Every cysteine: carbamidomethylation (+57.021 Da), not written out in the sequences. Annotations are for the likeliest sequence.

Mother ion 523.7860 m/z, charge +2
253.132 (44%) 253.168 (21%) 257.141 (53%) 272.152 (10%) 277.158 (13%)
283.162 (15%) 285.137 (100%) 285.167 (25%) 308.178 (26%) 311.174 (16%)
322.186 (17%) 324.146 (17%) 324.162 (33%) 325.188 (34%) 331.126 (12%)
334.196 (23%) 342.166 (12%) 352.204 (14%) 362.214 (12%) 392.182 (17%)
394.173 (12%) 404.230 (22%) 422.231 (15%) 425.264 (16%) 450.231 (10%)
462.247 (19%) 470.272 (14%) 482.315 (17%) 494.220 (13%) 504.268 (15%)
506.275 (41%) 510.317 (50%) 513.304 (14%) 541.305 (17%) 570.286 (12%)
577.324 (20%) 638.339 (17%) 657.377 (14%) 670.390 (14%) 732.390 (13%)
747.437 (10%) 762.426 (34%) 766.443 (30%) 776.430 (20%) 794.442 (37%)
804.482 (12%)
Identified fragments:
253.132	y2 +PH
352.204	y3 +V
506.275	y5 +PG
577.324	y6 +A
762.426	y8 +GK
285.137	b2 +HF
638.339	b6
794.442	b8 +GV
324.146	b3-H2O
776.430	b8-H2O
257.141	a2
766.443	a8
325.188	int APGV
404.230	int FGKA
Top candidate: HFGKAPGVPH [0.95]
PTMs: none
Elemental formula: C49H71N15O11
Precursor error: +11.2 ppm
Bond coverage: 6 of 9
Order not shown by the fragments: H1-F2, G3-K4, P9-H10

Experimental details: Species of origin: Hordeum vulgare. Conditions of this sample: strain: Morex. Peptides were generated by digestion with trypsin. Note that the instrument was maXis.